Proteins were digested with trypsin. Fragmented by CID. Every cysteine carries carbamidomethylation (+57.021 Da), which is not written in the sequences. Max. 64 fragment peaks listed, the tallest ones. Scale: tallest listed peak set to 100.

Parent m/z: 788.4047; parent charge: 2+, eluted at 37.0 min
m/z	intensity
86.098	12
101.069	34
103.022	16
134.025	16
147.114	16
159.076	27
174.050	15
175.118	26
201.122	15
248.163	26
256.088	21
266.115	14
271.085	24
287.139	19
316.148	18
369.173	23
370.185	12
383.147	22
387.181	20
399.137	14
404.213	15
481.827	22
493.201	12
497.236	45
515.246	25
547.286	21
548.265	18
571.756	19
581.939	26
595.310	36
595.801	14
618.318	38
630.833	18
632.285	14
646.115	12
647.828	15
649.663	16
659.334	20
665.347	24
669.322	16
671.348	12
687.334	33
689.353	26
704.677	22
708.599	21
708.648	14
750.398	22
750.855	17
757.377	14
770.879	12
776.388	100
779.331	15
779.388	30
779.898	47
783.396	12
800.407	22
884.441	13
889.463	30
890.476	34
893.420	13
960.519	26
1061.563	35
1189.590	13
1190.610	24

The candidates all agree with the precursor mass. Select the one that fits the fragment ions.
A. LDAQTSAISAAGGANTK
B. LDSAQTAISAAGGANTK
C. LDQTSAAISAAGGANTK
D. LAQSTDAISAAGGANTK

Answer: B

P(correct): 0.99
Peak labels: Imm-L/I at 86.098; Imm-Q at 101.069; y1+ at 147.114; int SA at 159.076; a2+ at 201.122; y2+ at 248.163; b3+ at 316.148; b4-H2O+ at 369.173; b4+ at 387.181; b5-H2O+ at 497.236; b5+ at 515.246; y6+ at 547.286; y13++ at 595.310; y7+ at 618.318; y14++ at 630.833; a7+ at 659.334; y15-H2O++ at 665.347; b7-H2O+ at 669.322; y8-H2O+ at 671.348; b7+ at 687.334; y8+ at 689.353; y9+ at 776.388; prec-H2O++ at 779.388; prec-NH3++ at 779.898; b8-NH3+ at 783.396; b8+ at 800.407; y10+ at 889.463; y11+ at 960.519; y12+ at 1061.563